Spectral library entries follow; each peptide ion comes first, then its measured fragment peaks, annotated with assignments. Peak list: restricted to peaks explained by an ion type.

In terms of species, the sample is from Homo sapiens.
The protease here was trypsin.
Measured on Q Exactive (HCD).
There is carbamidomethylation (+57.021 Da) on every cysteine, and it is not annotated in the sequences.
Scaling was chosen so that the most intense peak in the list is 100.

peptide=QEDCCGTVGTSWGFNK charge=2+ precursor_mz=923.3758
130.085	9 y1-NH3
133.042	17 C(cam) immonium
147.112	11 y1
159.090	11 W immonium
177.101	6 int. GF-CO
205.095	4 int. GF
218.058	3 int. CG
230.112	16 a2
240.096	13 b2-H2O
241.080	26 b2-NH3
243.144	7 y2-H2O
244.106	4 int. WG
244.128	17 y2-NH3
258.106	12 b2
261.154	47 y2
274.117	8 int. SW
276.063	10 int. DC
301.095	19 int. CGT-H2O
319.105	6 int. CGT
321.067	7 int. CC
331.138	5 int. SWG
355.122	24 b3-H2O
356.106	38 b3-NH3
373.133	34 b3
408.221	22 y3
448.214	5 y4-NH3
465.242	70 y4
479.137	3 int. CCGT
515.152	12 b4-H2O
516.137	19 b4-NH3
533.162	16 b4
634.295	4 y5-NH3
651.321	34 y5
676.169	4 b5-NH3
732.207	3 b6-H2O
738.353	39 y6
833.246	9 b7-H2O
839.400	17 y7
878.409	10 y8-H2O
896.420	100 y8
914.362	9 parent-H2O^2
914.870	14 parent-H2O^2 M+1
932.315	9 b8-H2O
978.469	3 y9-NH3
989.342	3 b9-H2O
995.489	29 y9
1096.538	10 y10
1135.552	7 y11-H2O
1153.556	33 y11
1313.582	14 y12
1420.524	4 b13-H2O
1473.624	5 y13
1474.618	6 y13 M+1
1588.644	9 y14
1589.648	10 y14 M+1
1682.618	4 b15-NH3
Conf.: confident